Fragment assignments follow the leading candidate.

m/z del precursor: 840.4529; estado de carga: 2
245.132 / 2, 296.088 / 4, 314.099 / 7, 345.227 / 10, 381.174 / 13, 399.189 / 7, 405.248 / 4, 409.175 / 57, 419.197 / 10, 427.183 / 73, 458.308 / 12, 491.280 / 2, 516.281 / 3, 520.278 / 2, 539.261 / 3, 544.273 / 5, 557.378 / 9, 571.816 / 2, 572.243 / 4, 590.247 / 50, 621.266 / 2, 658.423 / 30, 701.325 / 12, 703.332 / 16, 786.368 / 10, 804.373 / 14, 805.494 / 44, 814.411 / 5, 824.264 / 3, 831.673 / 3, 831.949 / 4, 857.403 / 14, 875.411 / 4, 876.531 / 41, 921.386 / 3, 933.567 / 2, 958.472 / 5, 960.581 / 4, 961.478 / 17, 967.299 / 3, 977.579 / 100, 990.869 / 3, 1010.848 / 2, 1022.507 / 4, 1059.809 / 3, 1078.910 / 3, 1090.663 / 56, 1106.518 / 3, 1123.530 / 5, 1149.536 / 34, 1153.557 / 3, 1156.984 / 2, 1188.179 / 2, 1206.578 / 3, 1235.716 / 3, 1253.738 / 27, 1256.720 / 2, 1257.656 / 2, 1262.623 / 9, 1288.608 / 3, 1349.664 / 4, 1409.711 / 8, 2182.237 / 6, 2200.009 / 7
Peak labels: 345.227 = y3 +GIR, 458.308 = y4 +I, 557.378 = y5 +V, 658.423 = y6 +T, 805.494 = y7 +F, 876.531 = y8 +A, 977.579 = y9 +T, 1090.663 = y10 +L, 1253.738 = y11 +Y, 314.099 = b3 +EN[Ammonia-loss]S, 427.183 = b4 +L, 590.247 = b5 +Y, 703.332 = b6 +L, 804.373 = b7 +T, 875.411 = b8 +A, 1123.530 = b10 +FT, 1235.716 = y11-H2O, 296.088 = b3-H2O, 409.175 = b4-H2O, 786.368 = b7-H2O, 857.403 = b8-H2O, 399.189 = a4, 831.949 = p-NH3²⁺
Proposed peptides:
1. EN[Ammonia-loss]SLYLTAFTVIGIR (confidence 0.70)
Precursor neutral mass: 1678.891 Da

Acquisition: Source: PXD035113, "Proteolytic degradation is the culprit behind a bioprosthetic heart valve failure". Sample source (organism): Homo sapiens. Digestion was done with trypsin. These spectra were measured on maXis.